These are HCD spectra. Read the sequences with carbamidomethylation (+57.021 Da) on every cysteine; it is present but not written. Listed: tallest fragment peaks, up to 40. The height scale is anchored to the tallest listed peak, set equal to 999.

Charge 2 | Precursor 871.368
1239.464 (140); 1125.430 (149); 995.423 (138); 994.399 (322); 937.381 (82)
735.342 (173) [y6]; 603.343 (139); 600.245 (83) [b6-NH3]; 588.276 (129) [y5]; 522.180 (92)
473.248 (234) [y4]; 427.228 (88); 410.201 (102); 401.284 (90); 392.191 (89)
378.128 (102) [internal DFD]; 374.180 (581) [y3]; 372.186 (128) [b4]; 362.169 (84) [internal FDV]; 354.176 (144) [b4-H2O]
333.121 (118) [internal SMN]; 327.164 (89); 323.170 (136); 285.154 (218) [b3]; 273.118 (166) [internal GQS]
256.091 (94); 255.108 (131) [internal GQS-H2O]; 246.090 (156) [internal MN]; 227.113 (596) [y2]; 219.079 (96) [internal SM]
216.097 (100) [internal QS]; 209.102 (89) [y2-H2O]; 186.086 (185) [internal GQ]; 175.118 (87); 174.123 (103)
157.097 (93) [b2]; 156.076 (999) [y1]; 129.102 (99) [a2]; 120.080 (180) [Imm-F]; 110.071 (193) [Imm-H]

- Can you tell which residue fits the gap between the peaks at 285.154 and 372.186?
  They sit 87.032 apart, and that matches serine (S) (residue mass 87.032).

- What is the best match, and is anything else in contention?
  {"VGQSMNMGSDFDVFAH": "99%"}

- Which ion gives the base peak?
  The ion y1 gives the peak at m/z 156.076; it corresponds to the last residue (H), charge 1+.

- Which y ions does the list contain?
  y1, y2, y3, y4, y5 and y6.

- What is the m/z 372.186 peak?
  That's b4 at m/z 372.186, in other words the first 4 residues (VGQS), charge 1+.

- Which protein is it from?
  Protein-glutamine gamma-glutamyltransferase 2 (TGM2, P21980), residues 479 to 494.